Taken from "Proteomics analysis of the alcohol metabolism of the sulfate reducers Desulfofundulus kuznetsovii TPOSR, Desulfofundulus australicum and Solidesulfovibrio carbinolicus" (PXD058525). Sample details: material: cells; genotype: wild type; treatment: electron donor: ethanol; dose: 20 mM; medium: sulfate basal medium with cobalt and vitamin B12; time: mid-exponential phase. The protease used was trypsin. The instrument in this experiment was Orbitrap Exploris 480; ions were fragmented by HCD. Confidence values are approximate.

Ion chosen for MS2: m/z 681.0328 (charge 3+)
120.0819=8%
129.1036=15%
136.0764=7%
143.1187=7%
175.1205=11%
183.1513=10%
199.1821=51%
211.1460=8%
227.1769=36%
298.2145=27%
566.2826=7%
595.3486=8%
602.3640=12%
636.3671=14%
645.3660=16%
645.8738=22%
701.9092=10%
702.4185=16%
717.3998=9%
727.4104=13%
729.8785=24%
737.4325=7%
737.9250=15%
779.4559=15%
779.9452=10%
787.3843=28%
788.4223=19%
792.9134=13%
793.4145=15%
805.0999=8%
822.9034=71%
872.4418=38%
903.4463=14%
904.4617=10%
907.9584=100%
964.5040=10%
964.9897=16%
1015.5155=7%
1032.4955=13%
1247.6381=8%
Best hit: LLAVADVVEAMNSHRPYR
Posterior probability: 90%
Modifications: none; Molecular formula: C89H145N27O26S; Monoisotopic mass: 2040.0575 Da; Explained intensity: 55%; Bond coverage: 8 of 17; Protein: Histidine kinase (C3Y92_11195, A0A4P6HKJ5); Position in protein: 394-411; Neutral mass: 2040.077 Da
What each peak is:
y1+	175.12
y9++	566.28
y12++	729.88
y13++	787.38
y14++	822.90
y15++	872.44
y16++	907.96
y17++	964.50
b2+	227.18
b3+	298.21
a2+	199.18
immonium Y	136.08